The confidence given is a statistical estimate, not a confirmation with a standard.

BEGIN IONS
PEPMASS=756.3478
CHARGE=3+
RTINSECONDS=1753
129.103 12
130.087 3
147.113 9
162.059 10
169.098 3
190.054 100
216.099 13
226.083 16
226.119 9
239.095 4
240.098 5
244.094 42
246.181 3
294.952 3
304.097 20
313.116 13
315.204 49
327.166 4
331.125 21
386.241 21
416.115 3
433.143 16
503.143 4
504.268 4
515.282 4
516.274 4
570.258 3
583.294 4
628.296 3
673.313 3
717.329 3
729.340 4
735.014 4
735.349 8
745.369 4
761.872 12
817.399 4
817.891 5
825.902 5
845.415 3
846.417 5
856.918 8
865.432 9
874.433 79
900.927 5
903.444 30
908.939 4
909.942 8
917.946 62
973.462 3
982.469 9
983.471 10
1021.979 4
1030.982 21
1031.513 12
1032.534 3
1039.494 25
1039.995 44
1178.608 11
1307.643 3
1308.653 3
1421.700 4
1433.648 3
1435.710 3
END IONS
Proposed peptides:
- (ac)-M(ox)NESPQTNEFKGTTEEAPAK - 99%
Mods: acetylation on the N-terminus and oxidation on M1
Mass error: +6.9 ppm
Source protein: Phosphatidylinositol 3,4,5-trisphosphate 3-phosphatase TPTE2 (TPTE2, Q6XPS3)
Protein positions: 1-20
Species: Homo sapiens
Neutral mass: 2266.022 Da
Stretches of unproven order: T14-E15, P18-A19
Explained peaks:
mz,ion
129.103,y1-H2O
130.087,y1-NH3
147.113,y1
162.059,a1
169.098,internal-AP
190.054,b1
216.099,internal-TN
226.083,internal-NE-H2O
226.119,internal-PQ
240.098,b2-CH4SO
244.094,internal-NE
304.097,b2
313.116,internal-NES-H2O
315.204,y3
327.166,internal-PQT
331.125,internal-NES
386.241,y4
416.115,b3-NH3
433.143,b3
503.143,b4-NH3
515.282,y5
516.274,y10^2
570.258,internal-PQTNE
735.014,precursor-CH4SO^3
735.349,precursor-CH4SO^3+i
745.369,y7
761.872,y14^2
817.399,y15-NH3^2
825.902,y15^2
846.417,y8
865.432,y16-H2O^2
874.433,y16^2
903.444,y9
908.939,y17-H2O^2
917.946,y17^2
973.462,y18-H2O^2
982.469,y18^2
1030.982,y19-NH3^2
1039.494,y19^2
1039.995,y19^2+i
1178.608,y11
1307.643,y12
1308.653,y12+i
1421.700,y13

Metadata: Source organism: Homo sapiens. Digestion of the proteins employed trypsin. Note that fragmentation was by HCD.